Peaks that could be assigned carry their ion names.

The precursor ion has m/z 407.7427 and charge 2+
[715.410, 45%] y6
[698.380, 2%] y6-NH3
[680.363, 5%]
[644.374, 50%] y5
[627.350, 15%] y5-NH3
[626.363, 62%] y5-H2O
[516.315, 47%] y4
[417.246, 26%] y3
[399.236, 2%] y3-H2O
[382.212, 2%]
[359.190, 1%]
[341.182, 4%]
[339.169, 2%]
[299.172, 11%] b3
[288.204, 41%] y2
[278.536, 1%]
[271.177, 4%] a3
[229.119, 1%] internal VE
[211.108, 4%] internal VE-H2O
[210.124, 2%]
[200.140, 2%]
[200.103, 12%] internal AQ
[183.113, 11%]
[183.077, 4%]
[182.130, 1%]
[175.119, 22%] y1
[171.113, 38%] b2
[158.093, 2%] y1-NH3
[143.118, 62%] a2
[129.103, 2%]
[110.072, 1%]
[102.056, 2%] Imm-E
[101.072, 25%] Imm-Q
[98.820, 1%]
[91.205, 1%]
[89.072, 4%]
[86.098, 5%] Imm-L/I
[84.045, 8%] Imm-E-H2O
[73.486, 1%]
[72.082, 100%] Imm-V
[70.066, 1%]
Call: VAQVEIR
Confidence: secure, 99%
Molecular formula: C35H63N11O11 | Theoretical neutral mass: 813.4709 Da | Precursor error: -0.0 ppm | Explained intensity: 93% | Backbone bonds with an ion: 6 of 6 | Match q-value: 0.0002 | Residues whose order the peaks leave open: none

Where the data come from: Organism of origin: Sordaria macrospora. Experimental condition: material: mycelium; medium: Sordaria Westergaard's medium with 50 nM biotin and 40 mg/L arginine; time: 4 days growth; treatment: biotin boost 10 µM, 30 min; extract: biotin affinity purification (Strep-Tactin). Digested with trypsin. Spectra were acquired on Q Exactive HF. Processing: isotope clusters collapsed and converted to charge 1; other peaks left as measured.